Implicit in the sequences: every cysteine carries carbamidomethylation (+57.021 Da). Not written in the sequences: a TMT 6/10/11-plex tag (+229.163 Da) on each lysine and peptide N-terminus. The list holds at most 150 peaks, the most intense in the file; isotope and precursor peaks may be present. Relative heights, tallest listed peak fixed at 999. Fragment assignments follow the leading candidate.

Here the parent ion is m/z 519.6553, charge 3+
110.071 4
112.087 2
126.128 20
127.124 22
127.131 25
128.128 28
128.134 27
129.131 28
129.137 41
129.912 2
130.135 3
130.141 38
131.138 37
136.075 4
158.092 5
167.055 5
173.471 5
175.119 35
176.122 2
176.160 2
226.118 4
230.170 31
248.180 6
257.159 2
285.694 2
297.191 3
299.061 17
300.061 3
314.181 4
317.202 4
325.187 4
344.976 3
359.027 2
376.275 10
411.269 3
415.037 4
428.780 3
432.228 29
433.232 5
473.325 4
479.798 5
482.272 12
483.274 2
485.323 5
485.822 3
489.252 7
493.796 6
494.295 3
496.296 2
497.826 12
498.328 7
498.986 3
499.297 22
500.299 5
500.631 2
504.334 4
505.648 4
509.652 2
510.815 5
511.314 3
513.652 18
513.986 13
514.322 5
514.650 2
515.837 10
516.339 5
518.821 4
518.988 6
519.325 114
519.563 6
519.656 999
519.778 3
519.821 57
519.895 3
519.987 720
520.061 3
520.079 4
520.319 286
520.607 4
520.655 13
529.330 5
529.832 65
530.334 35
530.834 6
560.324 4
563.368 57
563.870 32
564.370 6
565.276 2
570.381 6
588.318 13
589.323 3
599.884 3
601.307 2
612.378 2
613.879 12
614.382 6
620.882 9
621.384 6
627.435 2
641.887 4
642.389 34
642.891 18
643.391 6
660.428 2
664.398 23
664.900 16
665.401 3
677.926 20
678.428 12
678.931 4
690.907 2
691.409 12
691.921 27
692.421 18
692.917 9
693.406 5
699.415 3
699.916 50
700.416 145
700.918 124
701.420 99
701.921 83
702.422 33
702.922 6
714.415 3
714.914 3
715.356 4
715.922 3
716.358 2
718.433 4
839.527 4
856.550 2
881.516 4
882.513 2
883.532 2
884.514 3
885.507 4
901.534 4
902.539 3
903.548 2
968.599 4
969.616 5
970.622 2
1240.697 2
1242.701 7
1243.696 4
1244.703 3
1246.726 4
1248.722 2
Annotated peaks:
175.119,y1 +R
499.297,y5
856.550,y6 +K
428.780,y6(2+)
485.323,y7(2+) +L
563.368,y9(2+) +GV
620.882,y10(2+) +D
317.202,b1 +S
432.228,b2 +D
489.252,b3 +G
588.318,b4 +V
529.832,b6(2+) +LK
613.879,b8(2+) +PA
642.389,b9(2+) +G
691.921,b10(2+) +V
158.092,y1-NH3
257.159,y2-NH3
314.181,y3-NH3
482.272,y5-NH3
839.527,y6-NH3
560.324,a4
513.652,prec-H2O(3+)
519.656,prec(3+)
226.118,internal-PAG
325.187,internal-PAGV
627.435,internal-GVLK
112.087,immonium R-NH3
230.170,intact tag
126.128,tag reporter
127.124,tag reporter
127.131,tag reporter
128.128,tag reporter
128.134,tag reporter
129.131,tag reporter
129.137,tag reporter
130.135,tag reporter
130.141,tag reporter
131.138,tag reporter
176.122,y1 iso1
433.232,b2 iso1
483.274,y5-NH3 iso1
485.822,y7(2+) iso1
500.299,y5 iso1
513.986,prec-H2O(3+) iso1
514.322,prec-H2O(3+) iso2
530.334,b6(2+) iso1
530.834,b6(2+) iso2
563.870,y9(2+) iso1
564.370,y9(2+) iso2
589.323,b4 iso1
614.382,b8(2+) iso1
621.384,y10(2+) iso1
642.891,b9(2+) iso1
643.391,b9(2+) iso2
692.421,b10(2+) iso1
692.917,b10(2+) iso2
Matches:
* SDGVLKPAGVR	0.99
Mods: only the fixed ones; Formula: C63[13C]8H123N17[15N]2O19; Theoretical neutral mass: 1555.9452 Da; Mass error: -0.7 ppm; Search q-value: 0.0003; From protein: Acetoacetate-CoA ligase-like protein (CTHT_0026510, G0S6K2); Protein positions: 548-558; Order taken from the database: P7-A8

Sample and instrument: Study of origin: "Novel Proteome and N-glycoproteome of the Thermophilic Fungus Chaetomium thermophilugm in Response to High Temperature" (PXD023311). Species: Thermochaetoides thermophila. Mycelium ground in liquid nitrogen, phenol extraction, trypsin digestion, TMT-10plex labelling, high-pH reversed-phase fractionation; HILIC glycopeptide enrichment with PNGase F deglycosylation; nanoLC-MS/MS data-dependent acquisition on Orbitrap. The protease used was trypsin. Spectra were recorded on Q Exactive Plus using HCD fragmentation.